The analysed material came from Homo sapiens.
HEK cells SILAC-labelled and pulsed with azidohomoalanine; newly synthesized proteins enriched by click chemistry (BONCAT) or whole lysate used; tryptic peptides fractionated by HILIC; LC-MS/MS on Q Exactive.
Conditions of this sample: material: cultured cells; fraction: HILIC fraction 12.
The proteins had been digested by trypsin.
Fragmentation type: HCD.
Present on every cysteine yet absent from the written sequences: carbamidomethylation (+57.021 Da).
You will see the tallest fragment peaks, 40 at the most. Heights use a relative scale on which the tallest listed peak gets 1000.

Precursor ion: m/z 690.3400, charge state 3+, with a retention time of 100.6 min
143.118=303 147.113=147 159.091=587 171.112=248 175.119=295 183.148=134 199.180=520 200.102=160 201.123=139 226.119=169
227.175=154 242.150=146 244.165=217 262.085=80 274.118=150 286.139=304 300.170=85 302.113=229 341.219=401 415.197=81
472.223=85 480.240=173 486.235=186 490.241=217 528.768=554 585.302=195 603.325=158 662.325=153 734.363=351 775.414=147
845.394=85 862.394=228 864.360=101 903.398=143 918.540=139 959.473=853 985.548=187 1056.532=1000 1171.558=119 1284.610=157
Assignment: VADWLAQNNPPQMLWER with an M+1 precursor
Chance of being right: 80%
Runners-up: VADWLAQNN[Deamidated]PPQMLWER (prob. 5%)
Taxon: Homo sapiens
Neutral mass: 2067.998 Da (M+1 peak)
Annotation, taking the likeliest candidate: 175.119 -> y1, 490.241 -> y3, 603.325 -> y4, 734.363 -> y5, 959.473 -> y7, 480.240 -> y7++, 1056.532 -> y8, 528.768 -> y8++, 1284.610 -> y10, 171.112 -> b2, 286.139 -> b3, 472.223 -> b4, 585.302 -> b5, 845.394 -> y6-NH3, 143.118 -> a2, 200.102 -> internal AQ, 226.119 -> internal PQ, 274.118 -> internal DW-CO, 300.170 -> internal WL, 302.113 -> internal DW, 415.197 -> internal DWL, 486.235 -> internal ADWL, 159.091 -> immonium W